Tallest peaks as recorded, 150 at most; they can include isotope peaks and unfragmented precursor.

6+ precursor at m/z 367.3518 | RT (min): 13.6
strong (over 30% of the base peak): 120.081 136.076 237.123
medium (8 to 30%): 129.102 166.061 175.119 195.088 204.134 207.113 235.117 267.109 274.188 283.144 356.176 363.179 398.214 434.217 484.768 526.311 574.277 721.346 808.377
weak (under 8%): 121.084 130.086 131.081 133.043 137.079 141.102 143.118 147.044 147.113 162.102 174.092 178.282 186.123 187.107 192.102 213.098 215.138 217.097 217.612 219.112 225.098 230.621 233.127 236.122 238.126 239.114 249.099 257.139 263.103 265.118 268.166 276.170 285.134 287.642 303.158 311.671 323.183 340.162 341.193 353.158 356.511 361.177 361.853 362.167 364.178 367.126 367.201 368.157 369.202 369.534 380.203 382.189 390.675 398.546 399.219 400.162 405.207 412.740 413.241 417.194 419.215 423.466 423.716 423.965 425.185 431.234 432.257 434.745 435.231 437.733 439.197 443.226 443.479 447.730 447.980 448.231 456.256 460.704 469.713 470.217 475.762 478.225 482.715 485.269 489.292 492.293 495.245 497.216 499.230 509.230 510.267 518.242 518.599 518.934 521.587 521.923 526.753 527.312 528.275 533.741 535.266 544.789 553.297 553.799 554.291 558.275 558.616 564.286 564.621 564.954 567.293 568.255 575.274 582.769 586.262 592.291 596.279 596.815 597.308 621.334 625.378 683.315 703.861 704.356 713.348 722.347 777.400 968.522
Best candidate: TYFPHFDVSHGSAQVKGHGK (99%)
Modifications: none | Formula: C100H143N29O28 | Explained intensity: 52% | Bond coverage: 16 of 19 | Precursor neutral mass: 2198.067 Da
Marked peaks: [(120.081, "Imm-F"), (121.084, "Imm-F iso1"), (129.102, "y_1-H2O"), (130.086, "y_1-NH3"), (136.076, "Imm-Y"), (137.079, "Imm-Y iso1"), (147.113, "y_1"), (186.123, "y_2-H2O"), (187.107, "y_2-NH3"), (195.088, "internal HG"), (204.134, "y_2"), (225.098, "internal SH"), (235.117, "internal PH"), (236.122, "internal PH iso1"), (237.123, "a_2"), (238.126, "a_2 iso1"), (257.139, "internal HF-CO"), (263.103, "internal FD"), (265.118, "b_2"), (285.134, "internal HF"), (323.183, "y_3-H2O"), (341.193, "y_3"), (353.158, "internal HGSA"), (369.202, "y_11+++"), (369.534, "y_11+++ iso1"), (380.203, "y_4-H2O"), (382.189, "internal FPH"), (398.214, "y_4"), (399.219, "y_4 iso1"), (400.162, "internal HFD"), (412.740, "y_8++"), (431.234, "y_13+++"), (439.197, "internal DVSH"), (456.256, "y_9++"), (475.762, "y_10-H2O++"), (484.768, "y_10++"), (485.269, "y_10++ iso1"), (497.216, "internal PHFD"), (499.230, "internal HFDV"), (518.599, "y_15+++"), (518.934, "y_15+++ iso1"), (526.311, "y_5"), (527.312, "y_5 iso1"), (544.789, "y_11-NH3++"), (553.297, "y_11++"), (553.799, "y_11++ iso1"), (564.286, "y_16+++"), (564.621, "y_16+++ iso1"), (564.954, "y_16+++ iso2"), (596.815, "y_12++"), (625.378, "y_6"), (683.315, "internal PHFDVS"), (703.861, "y_14++"), (777.400, "y_15++"), (968.522, "y_10")]

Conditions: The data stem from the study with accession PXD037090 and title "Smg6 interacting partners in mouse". Sampled organism(s): Mus musculus. Digestion of the proteins employed trypsin. Which instrument and fragmentation? LTQ Orbitrap Elite and HCD.